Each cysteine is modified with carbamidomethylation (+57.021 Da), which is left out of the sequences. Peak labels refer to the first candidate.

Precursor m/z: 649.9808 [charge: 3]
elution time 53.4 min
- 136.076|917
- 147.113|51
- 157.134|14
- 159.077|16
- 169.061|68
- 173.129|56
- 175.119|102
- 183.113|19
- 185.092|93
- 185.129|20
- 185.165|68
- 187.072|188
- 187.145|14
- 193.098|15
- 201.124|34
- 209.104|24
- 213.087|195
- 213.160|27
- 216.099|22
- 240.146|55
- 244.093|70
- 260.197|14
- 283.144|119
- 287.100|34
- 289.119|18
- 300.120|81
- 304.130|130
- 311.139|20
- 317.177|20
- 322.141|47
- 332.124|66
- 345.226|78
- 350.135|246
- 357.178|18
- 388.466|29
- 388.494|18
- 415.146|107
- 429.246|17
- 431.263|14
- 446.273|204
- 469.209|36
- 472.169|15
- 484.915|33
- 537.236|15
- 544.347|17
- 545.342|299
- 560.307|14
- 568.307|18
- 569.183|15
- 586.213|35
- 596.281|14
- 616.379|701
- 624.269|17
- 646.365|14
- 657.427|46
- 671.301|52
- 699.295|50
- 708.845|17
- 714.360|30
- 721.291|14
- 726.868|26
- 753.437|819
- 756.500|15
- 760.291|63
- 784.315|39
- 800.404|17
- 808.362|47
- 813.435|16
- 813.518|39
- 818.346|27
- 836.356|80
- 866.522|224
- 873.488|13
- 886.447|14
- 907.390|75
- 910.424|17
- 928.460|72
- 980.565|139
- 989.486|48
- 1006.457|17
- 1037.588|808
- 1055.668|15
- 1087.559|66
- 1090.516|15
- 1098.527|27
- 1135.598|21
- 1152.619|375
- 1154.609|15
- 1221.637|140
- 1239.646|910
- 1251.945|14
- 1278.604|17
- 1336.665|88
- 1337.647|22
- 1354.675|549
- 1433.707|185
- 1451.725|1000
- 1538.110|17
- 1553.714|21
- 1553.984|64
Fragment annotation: 175.12 [y1 +R], 345.23 [y3 +GL], 446.27 [y4 +T], 545.34 [y5 +V], 616.38 [y6 +A], 753.44 [y7 +H], 866.52 [y8 +L], 980.57 [y9 +N], 1037.59 [y10 +G], 1152.62 [y11 +N(deam)], 1239.65 [y12 +S], 1354.68 [y13 +D], 1451.73 [y14 +P], 187.07 [b2 +EG], 350.14 [b3 +Y], 429.25 [y4-NH3], 1221.64 [y12-H2O], 1336.67 [y13-H2O], 1337.65 [y13-NH3], 1433.71 [y14-H2O], 169.06 [b2-H2O], 332.12 [b3-H2O], 159.08 [a2], 322.14 [a3], 173.13 [int. VT-CO], 183.11 [int. VT-H2O], 185.09 [int. PD-CO], 201.12 [int. VT], 209.10 [int. HA], 213.09 [int. PD], 283.14 [int. YF-CO], 287.10 [int. N(deam)GN], 300.12 [int. PDS], 311.14 [int. YF], 415.15 [int. PDSN(deam)], 472.17 [int. PDSN(deam)G], 586.21 [int. PDSN(deam)GN], 136.08 [imm Y]
Sequence: EGYFPDSN(deam)GNLHAVTGLR (almost certain, 98%)
Formula: C85H126N24O29
Calculated mass: 1946.9123 Da
Precursor mass error: +4.3 ppm

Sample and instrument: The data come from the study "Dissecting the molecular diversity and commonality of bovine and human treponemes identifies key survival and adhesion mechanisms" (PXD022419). Experimental condition: organism: Treponema phagedenis; material: cell pellet. The proteins underwent trypsin digestion. The instrument in this experiment was Q Exactive.